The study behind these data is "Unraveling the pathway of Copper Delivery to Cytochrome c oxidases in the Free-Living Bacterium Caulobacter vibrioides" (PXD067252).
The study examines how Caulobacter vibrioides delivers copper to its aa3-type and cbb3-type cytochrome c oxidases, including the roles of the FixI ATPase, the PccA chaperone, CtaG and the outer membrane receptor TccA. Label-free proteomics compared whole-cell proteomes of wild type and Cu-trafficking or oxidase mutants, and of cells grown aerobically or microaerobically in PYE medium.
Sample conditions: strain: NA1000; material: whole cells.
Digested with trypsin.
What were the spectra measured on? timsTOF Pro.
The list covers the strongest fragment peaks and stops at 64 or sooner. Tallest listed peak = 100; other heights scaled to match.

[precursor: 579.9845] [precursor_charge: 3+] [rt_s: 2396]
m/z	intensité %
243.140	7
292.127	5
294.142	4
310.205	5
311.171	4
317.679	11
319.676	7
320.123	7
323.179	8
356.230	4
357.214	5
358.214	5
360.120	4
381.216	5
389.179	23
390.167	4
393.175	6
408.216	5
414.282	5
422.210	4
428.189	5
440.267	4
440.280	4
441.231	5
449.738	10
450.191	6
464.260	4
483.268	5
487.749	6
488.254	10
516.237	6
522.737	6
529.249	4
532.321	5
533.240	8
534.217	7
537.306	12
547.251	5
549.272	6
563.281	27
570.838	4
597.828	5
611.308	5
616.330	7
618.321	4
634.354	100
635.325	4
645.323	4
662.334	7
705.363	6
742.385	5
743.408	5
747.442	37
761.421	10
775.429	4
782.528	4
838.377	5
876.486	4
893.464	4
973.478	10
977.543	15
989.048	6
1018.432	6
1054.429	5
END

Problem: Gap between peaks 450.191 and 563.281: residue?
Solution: Delta = 113.090; match: leucine or isoleucine (L/I) (residue mass 113.084).

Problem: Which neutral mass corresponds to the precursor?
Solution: Multiplying (m/z − 1.00728) by 3 gives a neutral mass of 1736.932 Da.

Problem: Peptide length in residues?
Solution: Residue count: 15.

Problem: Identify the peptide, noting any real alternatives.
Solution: GTYQIVVTEIPYQVK 99%

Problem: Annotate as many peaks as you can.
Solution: {"y4": 537.306, "y5": 634.354, "y5++": 317.679, "y6": 747.442, "y7": 876.486, "y8": 977.543, "b4": 450.191, "b5": 563.281, "b7": 761.421, "y3-H2O": 356.230, "y3-NH3": 357.214, "b6-NH3": 645.323, "b7-H2O": 743.408, "a3": 294.142, "YQ internal": 292.127, "TYQ internal": 393.175, "PYQV internal": 488.254}

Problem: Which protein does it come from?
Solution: DNA topoisomerase 4 subunit A (parC, O54478), residues 265 to 279.

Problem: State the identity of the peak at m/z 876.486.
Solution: The m/z 876.486 peak is y7, meaning the last 7 residues (EIPYQVK), charge 1+.

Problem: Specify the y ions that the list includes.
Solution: y4, y5, y6, y7 and y8.

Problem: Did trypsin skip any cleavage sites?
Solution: Zero missed sites.